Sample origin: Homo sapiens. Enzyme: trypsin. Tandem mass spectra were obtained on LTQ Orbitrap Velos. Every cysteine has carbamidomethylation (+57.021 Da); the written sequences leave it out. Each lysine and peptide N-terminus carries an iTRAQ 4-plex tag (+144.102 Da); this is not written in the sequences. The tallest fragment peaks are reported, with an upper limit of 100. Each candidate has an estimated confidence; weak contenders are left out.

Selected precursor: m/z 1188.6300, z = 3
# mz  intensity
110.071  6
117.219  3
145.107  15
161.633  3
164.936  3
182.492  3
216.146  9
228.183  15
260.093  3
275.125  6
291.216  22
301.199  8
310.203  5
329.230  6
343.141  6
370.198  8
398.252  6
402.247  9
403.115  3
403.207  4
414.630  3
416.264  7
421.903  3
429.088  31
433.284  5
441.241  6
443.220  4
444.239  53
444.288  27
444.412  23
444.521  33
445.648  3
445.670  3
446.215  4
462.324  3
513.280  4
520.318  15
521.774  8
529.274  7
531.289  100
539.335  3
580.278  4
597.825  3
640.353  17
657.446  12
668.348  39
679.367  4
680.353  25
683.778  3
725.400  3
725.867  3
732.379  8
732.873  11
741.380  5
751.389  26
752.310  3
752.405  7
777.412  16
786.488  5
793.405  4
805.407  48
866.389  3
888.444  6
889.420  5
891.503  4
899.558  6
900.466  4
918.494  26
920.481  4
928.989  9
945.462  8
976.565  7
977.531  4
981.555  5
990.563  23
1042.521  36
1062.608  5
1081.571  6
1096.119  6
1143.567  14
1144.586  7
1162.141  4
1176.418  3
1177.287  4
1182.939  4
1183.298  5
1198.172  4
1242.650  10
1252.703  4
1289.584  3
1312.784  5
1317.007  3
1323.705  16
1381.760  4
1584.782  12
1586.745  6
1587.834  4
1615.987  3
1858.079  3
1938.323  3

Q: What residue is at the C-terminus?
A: K (lysine).

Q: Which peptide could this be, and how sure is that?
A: ALSDHHIYLEGTLLKPNMVTPGHACTQK
Confidence: 0.99

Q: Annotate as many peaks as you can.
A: 531.289 (b4), 805.407 (b6), 668.348 (b5), 1042.521 (y8), 918.494 (b7), 751.389 (y5), 680.353 (y4), 990.563 (b15^2), 291.216 (y1), 640.353 (a5), 777.412 (a6), 520.318 (y3), 1143.567 (y9), 1584.782 (y13), 1242.650 (y10), 928.989 (y14^2), 402.247 (y2-NH3), 216.146 (b1), 945.462 (y7), 521.774 (y8^2), 732.379 (b12-H2O^2), 416.264 (b3), 110.071 (imm(H)), 329.230 (b2), 888.444 (y6), 398.252 (b3-H2O), 343.141 (internal PNM), 1081.571 (b8), 1096.119 (b17^2), 275.125 (internal HH), 741.380 (b12^2), 981.555 (b15-H2O^2), 1182.939 (precursor-NH3^3), 920.481 (y14-NH3^2), 513.280 (b4-H2O), 1252.703 (b20-H2O^2), 403.207 (b6^2), 597.825 (b9^2)

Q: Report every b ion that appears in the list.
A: b1, b2, b3, b4, b5, b6, b7, b8, b9, b12, b15 and b17.

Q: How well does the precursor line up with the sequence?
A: Theoretical m/z 1188.6324; mass error -2.0 ppm.

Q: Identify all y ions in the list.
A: y1, y3, y4, y5, y6, y7, y8, y9, y10, y13 and y14.

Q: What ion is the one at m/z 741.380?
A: m/z 741.380 is assigned as b12^2, that is, the first 12 residues (ALSDHHIYLEGT), charge 2+.